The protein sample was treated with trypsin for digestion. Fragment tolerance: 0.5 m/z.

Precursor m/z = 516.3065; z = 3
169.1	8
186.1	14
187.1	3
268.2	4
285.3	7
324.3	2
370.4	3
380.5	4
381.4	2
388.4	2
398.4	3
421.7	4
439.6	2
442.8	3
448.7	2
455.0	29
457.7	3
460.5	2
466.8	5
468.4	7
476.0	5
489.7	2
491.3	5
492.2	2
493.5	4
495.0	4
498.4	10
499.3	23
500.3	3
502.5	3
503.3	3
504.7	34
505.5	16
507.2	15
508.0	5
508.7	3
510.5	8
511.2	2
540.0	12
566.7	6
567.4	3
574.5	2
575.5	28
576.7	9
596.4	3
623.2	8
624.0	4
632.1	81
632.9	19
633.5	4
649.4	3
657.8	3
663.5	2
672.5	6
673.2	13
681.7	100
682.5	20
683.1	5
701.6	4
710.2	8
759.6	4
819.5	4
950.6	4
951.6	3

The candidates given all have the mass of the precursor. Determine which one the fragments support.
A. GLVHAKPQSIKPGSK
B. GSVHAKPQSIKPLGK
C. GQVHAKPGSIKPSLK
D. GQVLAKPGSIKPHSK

D

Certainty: near certain
Ion assignments:
468.4  y4
596.4  y5
950.6  y9
476.0  y9^2+
540.0  y10^2+
575.5  y11^2+
632.1  y12^2+
681.7  y13^2+
455.0  y13^3+
186.1  b2
285.3  b3
398.4  b4
623.2  y12-H2O^2+
169.1  b2-NH3
268.2  b3-NH3
510.5  parent-H2O^3+